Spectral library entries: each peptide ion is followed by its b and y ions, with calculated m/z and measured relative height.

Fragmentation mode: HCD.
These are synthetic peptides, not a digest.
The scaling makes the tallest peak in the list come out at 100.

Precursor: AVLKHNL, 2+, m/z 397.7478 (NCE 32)
132.102 10 y1
171.113 38 b2
246.145 11 y2
256.153 3 y4++
275.179 3 b5++
284.197 4 b3
312.695 17 y5++
332.200 5 b6++
362.229 13 y6++
383.204 100 y3
412.292 3 b4
511.299 50 y4
549.351 5 b5
624.383 52 y5
663.394 7 b6
723.451 5 y6

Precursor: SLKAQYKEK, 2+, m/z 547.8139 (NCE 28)
147.113 38 y1
201.123 18 b2
276.155 16 y2
400.255 19 b4
447.756 86 y7++
474.761 8 b8++
567.314 15 y4
691.377 10 b6
695.372 15 y5
766.409 100 y6
819.472 15 b7
894.504 61 y7
948.515 17 b8

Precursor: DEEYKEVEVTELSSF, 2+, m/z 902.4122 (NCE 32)
166.086 78 y1
245.077 67 b2
253.118 100 y2
340.150 30 y3
374.119 63 b3
453.234 12 y4
511.719 22 b8++
537.183 29 b4
561.253 12 b9++
611.777 22 b10++
665.278 11 b5
676.299 6 b11++
683.325 6 y6
794.320 44 b6
893.389 60 b7
1022.431 74 b8
1121.500 53 b9
1222.547 14 b10
1351.590 18 b11

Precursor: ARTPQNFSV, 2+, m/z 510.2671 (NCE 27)
118.086 22 y1
205.118 83 y2
228.146 8 b2
277.656 4 b5++
329.193 9 b3
334.677 23 b6++
352.187 9 y3
408.212 51 b7++
451.728 50 b8++
466.230 3 y4
554.305 44 b5
668.347 89 b6
691.341 5 y6
792.389 5 y7
815.416 100 b7
902.448 33 b8

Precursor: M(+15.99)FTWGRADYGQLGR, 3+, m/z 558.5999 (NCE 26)
175.119 1 y1
232.140 2 y2
295.111 22 b2
345.224 5 y3
347.188 2 y6++
396.159 6 b3
473.283 3 y4
530.305 8 y5
546.781 29 y10++
639.821 51 y11++
690.344 100 y12++
693.368 9 y6
763.879 23 y13++
808.395 1 y7

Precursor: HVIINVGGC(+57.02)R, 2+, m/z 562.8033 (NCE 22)
237.135 64 b2
350.219 12 b3
449.193 7 y4
463.303 6 b4
548.261 2 y5
662.304 11 y6
676.414 4 b6
775.388 22 y7
888.472 100 y8
987.540 14 y9

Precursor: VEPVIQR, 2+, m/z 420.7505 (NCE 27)
175.119 3 y1
229.118 25 b2
303.178 5 y2
306.695 100 y5++
416.262 27 y3
515.330 13 y4
612.383 93 y5
741.425 2 y6

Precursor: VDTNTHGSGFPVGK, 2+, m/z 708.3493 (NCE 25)
147.113 8 y1
204.134 48 y2
215.103 5 b2
303.203 6 y3
316.150 2 b3
400.255 57 y4
430.193 4 b4
443.233 7 y9++
493.756 6 y10++
508.725 2 b10++
531.241 7 b5
547.324 4 y5
550.778 8 y11++
557.252 7 b11++
601.302 100 y12++
604.345 6 y6
606.786 2 b12++
635.297 2 b13++
658.815 22 y13++
668.300 19 b6
691.377 8 y7
725.321 8 b7
748.399 40 y8
812.353 5 b8
869.375 6 b9
885.458 29 y9
986.505 13 y10
1016.443 58 b10
1100.548 4 y11
1113.496 4 b11
1201.596 3 y12
1212.564 33 b12
1269.586 8 b13

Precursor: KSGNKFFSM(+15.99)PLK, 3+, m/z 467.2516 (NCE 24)
147.113 11 y1
258.150 1 b5++
331.685 12 b6++
357.250 7 y3
369.696 2 y6++
387.199 3 b4
405.219 5 b7++
443.231 11 y7++
504.285 2 y4
507.278 2 y8++
515.294 17 b5
522.253 8 b9++
564.299 2 y9++
570.779 3 b10++
591.317 19 y5
592.810 10 y10++
627.321 13 b11++
636.326 100 y11++
662.362 1 b6
738.385 27 y6
885.454 7 y7

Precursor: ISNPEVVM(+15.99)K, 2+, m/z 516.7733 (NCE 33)
147.113 27 y1
201.123 37 b2
294.148 50 y2
315.166 4 b3
359.694 64 y6++
393.217 47 y3
412.219 2 b4
416.715 4 y7++
492.285 32 y4
541.262 2 b5
621.328 19 y5
640.330 2 b6
718.380 100 y6
832.423 27 y7
886.434 6 b8
919.455 40 y8

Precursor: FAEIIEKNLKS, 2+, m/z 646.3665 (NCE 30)
106.050 3 y1
219.113 76 b2
234.145 23 y2
347.229 4 y3
348.155 100 b3
416.250 3 y7++
461.239 26 b4
472.792 8 y8++
537.314 28 y9++
572.832 23 y10++
574.324 7 b5
589.367 18 y5
593.845 4 b10++
703.366 6 b6
718.409 34 y6
831.493 54 y7
944.578 24 y8
1058.588 20 b9
1073.620 22 y9
1144.657 4 y10